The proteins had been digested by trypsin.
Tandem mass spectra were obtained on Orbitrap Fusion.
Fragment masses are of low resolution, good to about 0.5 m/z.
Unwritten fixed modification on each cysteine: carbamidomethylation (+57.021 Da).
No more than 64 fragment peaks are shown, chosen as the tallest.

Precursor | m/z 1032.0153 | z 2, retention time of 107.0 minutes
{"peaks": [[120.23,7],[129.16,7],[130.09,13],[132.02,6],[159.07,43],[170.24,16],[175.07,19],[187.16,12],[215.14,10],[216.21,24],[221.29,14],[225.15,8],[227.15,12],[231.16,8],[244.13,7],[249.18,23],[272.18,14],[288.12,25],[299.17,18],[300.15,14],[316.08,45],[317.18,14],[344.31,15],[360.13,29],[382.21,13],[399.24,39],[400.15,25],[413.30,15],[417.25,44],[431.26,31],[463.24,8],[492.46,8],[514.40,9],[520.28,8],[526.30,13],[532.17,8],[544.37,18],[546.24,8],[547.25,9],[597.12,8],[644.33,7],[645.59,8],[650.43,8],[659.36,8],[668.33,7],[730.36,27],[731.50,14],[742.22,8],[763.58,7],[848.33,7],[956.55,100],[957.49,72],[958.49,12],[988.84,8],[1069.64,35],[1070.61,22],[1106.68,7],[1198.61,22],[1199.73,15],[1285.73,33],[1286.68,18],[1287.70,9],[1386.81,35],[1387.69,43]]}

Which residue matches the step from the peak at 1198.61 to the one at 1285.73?
Here the gap is 87.12, a match for serine (S) with its residue mass of 87.03.

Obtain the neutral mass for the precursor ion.
M = (m/z − 1.00728) × 2 = 2062.016 Da.

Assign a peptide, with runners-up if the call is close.
WETFLTSELPEWLAANR [0.99]

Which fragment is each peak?
y8 at 956.55, y8 M+1 at 957.49, b2 at 316.08, b3 at 417.25, b3-H2O at 399.24, y12 at 1386.81, y9 at 1069.64, y11 at 1285.73, y4 at 431.26, y3 at 360.13, y6 at 730.36, a2 at 288.12, y9 M+1 at 1070.61, y10 at 1198.61, y1 at 175.07, y5 at 544.37, y11 M+1 at 1286.68, b2-NH3 at 299.17, y4-H2O at 413.30, y10 M+1 at 1199.73, y2-NH3 at 272.18, y6 M+1 at 731.50, y5-H2O at 526.30, b4-NH3 at 547.25, b4-H2O at 546.24, b5-H2O at 659.36, immonium F at 120.23, b7-NH3 at 848.33

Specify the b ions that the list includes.
b2 and b3.

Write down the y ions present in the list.
y1, y3, y4, y5, y6, y8, y9, y10, y11 and y12.